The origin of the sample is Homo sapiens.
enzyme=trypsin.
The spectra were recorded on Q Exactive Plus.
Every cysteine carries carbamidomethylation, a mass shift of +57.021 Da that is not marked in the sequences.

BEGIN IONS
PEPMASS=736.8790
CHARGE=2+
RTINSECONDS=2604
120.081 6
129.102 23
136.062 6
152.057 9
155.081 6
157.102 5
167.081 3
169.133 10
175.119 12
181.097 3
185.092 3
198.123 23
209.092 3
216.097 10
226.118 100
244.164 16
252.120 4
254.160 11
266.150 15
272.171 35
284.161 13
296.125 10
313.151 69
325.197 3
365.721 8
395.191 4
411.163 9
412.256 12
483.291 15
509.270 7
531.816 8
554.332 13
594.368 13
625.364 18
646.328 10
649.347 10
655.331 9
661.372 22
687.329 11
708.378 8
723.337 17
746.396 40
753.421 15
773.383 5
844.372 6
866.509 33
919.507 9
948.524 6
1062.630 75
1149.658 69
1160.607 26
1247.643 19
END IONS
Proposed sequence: PQSPVIQAAAVS(+79.97)PK
Confidence in the match: secure
PTMs: phosphorylation on S12
Monoisotopic mass: 1471.7436 Da
Precursor error: -0.1 ppm
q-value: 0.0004
Protein: Brefeldin A-inhibited guanine nucleotide-exchange protein 2 (ARFGEF2, Q9Y6D5)
Protein positions: 216-229
Taxon: Homo sapiens
Residues the ladder does not order: P1-Q2, P4-V5, I6-Q7, A8-V11, P13-K14
Fragment assignments: [(244.164, "y2"), (411.163, "y3"), (723.337, "y7"), (1160.607, "y11"), (1247.643, "y12"), (226.118, "b2"), (313.151, "b3"), (509.270, "b5"), (129.102, "y1-H2O"), (412.256, "y4-H3PO4"), (483.291, "y5-H3PO4"), (554.332, "y6-H3PO4"), (625.364, "y7-H3PO4"), (753.421, "y8-H3PO4"), (866.509, "y9-H3PO4"), (1062.630, "y11-H3PO4"), (531.816, "y11-H3PO4(2+)"), (1149.658, "y12-H3PO4"), (209.092, "b2-NH3"), (296.125, "b3-NH3"), (198.123, "a2"), (167.081, "int. SP-H2O"), (185.092, "int. SP"), (216.097, "int. QS"), (266.150, "int. SPV-H2O"), (284.161, "int. SPV")]